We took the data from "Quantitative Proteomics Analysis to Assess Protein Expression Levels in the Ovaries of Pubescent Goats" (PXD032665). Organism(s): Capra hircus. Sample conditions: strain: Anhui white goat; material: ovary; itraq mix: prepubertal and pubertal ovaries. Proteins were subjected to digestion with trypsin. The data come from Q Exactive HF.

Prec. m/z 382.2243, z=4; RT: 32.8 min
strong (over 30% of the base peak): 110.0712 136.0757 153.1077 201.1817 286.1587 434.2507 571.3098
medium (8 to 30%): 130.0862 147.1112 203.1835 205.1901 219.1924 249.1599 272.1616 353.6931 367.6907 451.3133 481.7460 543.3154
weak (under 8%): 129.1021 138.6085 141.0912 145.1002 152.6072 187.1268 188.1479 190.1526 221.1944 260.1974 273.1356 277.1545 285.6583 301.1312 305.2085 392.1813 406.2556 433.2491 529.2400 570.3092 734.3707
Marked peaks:
451.3133 y1
434.2507 b1
571.3098 b2
286.1587 b2^2+
734.3707 b3
367.6907 b3^2+
481.7460 b5^2+
277.1545 b2-H2O^2+
406.2556 a1
543.3154 a2
392.1813 YID internal
529.2400 HYID internal
110.0712 immonium H
136.0757 immonium Y
305.2085 tag ion
Call: [iTRAQ8plex]-EHYIDLK[iTRAQ8plex] (strong, 95%)
Precursor mass error: -5.3 ppm; Matched intensity: 61%; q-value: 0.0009; Residues the ladder does not order: I4-D5